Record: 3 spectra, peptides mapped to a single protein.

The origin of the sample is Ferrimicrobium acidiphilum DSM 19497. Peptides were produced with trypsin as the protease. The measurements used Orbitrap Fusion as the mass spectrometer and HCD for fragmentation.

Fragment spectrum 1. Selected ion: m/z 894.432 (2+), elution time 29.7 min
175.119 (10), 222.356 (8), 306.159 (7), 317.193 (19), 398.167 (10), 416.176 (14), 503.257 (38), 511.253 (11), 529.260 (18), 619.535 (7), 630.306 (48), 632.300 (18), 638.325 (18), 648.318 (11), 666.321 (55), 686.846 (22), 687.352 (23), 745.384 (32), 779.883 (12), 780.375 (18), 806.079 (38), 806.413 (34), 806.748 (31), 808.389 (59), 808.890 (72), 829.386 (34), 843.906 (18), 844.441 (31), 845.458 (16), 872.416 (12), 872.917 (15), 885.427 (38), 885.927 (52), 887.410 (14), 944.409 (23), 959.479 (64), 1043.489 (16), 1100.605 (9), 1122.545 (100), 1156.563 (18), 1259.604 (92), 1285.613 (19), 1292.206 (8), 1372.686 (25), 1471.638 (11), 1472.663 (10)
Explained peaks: {"y10": 1122.545, "y11": 1259.604, "y15(2+) 13C": 808.890, "y9": 959.479, "y15(2+)": 808.389, "b7": 666.321, "precursor-NH3(2+)": 885.927, "y11(2+)": 630.306, "y5": 503.257, "precursor-H2O(2+)": 885.427, "b8": 829.386, "y7": 745.384, "y12": 1372.686, "b9": 944.409, "y12(2+) 13C": 687.352, "y12(2+)": 686.846, "b12": 1285.613, "y3": 317.193, "a7": 638.325, "b6": 529.260, "y16(2+)": 843.906, "y6": 632.300, "b11": 1156.563, "b10": 1043.489, "b5": 416.176, "y14(2+)": 779.883, "b6-H2O": 511.253, "b7-H2O": 648.318, "y1": 175.119, "b5-H2O": 398.167}
Best hit: TAGGELHYDVLEGEAAR
Probability correct: 99%

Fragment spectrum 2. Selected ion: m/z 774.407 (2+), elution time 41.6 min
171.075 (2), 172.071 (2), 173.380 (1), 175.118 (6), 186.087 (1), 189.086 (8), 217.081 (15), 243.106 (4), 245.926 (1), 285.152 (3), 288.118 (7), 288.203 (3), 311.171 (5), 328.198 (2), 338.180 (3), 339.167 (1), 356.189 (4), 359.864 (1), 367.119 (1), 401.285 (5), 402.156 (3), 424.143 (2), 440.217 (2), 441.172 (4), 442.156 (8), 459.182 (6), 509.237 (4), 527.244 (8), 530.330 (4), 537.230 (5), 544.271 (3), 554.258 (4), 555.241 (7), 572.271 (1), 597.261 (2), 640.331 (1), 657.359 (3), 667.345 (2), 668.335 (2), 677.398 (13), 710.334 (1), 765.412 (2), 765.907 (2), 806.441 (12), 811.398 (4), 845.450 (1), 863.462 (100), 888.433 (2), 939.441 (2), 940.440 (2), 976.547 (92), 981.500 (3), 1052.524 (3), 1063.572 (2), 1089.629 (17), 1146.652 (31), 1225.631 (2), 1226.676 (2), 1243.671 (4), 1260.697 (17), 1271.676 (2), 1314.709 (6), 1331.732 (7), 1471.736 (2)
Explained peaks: {"y7": 863.462, "y8": 976.547, "y10": 1146.652, "y9": 1089.629, "y11": 1260.697, "b2": 217.081, "y5": 677.398, "y6": 806.441, "a2": 189.086, "b5-NH3": 442.156, "b6-NH3": 555.241, "y12": 1331.732, "b3": 288.118, "y1": 175.118, "b5": 459.182, "y12-NH3": 1314.709, "y3": 401.285, "y4": 530.330, "b5-H2O": 441.172, "b6-H2O": 554.258, "int(ANG)": 243.106, "y11-NH3": 1243.671, "y2": 288.203, "a6": 544.271, "y12-H2O(2+)": 657.359, "b7-H2O": 667.345, "int(NG)": 172.071, "b6": 572.271, "y7-H2O": 845.450, "int(AN)": 186.087}
Best hit: SEANGLLGEFELIR
Probability correct: 99%

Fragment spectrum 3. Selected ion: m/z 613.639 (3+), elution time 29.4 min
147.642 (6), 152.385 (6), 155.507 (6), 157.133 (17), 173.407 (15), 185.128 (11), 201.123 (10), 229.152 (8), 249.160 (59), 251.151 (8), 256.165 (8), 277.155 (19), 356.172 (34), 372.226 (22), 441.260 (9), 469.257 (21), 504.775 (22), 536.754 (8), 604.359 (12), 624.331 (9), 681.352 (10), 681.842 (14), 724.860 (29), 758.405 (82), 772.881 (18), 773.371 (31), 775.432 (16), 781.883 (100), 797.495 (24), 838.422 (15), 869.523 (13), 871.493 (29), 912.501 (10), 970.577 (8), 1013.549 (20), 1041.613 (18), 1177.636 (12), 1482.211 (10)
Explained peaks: {"y14(2+)": 781.883, "y7-NH3": 758.405, "a2": 249.160, "y14-NH3(2+)": 773.371, "y13(2+)": 724.860, "y9": 1013.549, "b2": 277.155, "y14-H2O(2+)": 772.881, "int(AL-CO)": 157.133, "y7": 775.432, "y15(2+)": 838.422, "int(AL)": 185.128, "int(SL)": 201.123, "y12(2+)": 681.352, "y8": 912.501, "y11(2+)": 624.331}
Best hit: YINSNAYTHSLSEALR
Probability correct: 99%

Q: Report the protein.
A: D-amino acid dehydrogenase small subunit (dadA, A0A0D8FRL8).

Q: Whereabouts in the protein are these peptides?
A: SEANGLLGEFELIR (144-157), TAGGELHYDVLEGEAAR (158-174), YINSNAYTHSLSEALR (195-210).

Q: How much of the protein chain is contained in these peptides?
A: Sequence coverage: 47/431 residues, 11%.